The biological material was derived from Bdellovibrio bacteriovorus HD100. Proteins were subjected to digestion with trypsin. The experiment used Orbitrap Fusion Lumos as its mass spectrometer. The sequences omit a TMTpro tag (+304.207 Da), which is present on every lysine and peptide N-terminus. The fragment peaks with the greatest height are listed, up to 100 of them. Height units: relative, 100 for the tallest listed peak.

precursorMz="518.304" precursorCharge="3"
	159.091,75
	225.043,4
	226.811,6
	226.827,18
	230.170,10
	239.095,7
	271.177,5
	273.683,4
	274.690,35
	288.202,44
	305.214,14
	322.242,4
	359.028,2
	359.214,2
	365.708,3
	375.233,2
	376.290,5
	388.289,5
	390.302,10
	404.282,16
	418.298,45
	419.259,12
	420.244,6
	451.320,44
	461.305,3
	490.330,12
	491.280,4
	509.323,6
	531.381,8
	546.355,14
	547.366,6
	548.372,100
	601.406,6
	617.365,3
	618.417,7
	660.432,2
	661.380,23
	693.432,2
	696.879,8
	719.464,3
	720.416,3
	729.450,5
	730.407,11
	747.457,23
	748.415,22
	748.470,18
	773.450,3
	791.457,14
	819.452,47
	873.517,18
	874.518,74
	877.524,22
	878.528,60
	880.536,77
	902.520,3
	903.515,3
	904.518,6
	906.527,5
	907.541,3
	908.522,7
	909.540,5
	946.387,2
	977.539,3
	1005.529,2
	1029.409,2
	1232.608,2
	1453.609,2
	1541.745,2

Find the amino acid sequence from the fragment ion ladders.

A precursor at m/z 518.304 with charge 3+ means a neutral mass of 1551.890 Da.

Beginning at a proton (1.007), read the b ions from the N-terminus:
b1 418.298: +417.291 = L/I with the terminal +304.21
b2 546.355: +128.057 = Q
b3 661.380: +115.025 = D
b4 748.415: +87.035 = S
b5 819.452: +71.037 = A
b6 1005.529: +186.077 = W
From the final b ion to the full peptide (MH+, water subtracted): 529.36 = possibly K(+304.21) + P (order not shown)

From these steps alone: LQDSAW{529.36}. Leu and Ile weigh the same, so both are written L.

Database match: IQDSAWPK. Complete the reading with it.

- PK[TMTpro]: calculated 529.355, observed 529.36
Total: 1551.891 Da calculated, 1551.890 Da from the precursor.

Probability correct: 99%
Fragment matches: 159.091 is imm(W), 274.690 is y2^2, 305.214 is intact tag, 359.214 is y3-NH3^2, 390.302 is a1, 418.298 is b1, 451.320 is y1, 546.355 is b2, 548.372 is y2, 661.380 is b3, 720.416 is a4, 730.407 is b4-H2O, 748.415 is b4, 791.457 is a5, 819.452 is b5, 977.539 is a6, 1005.529 is b6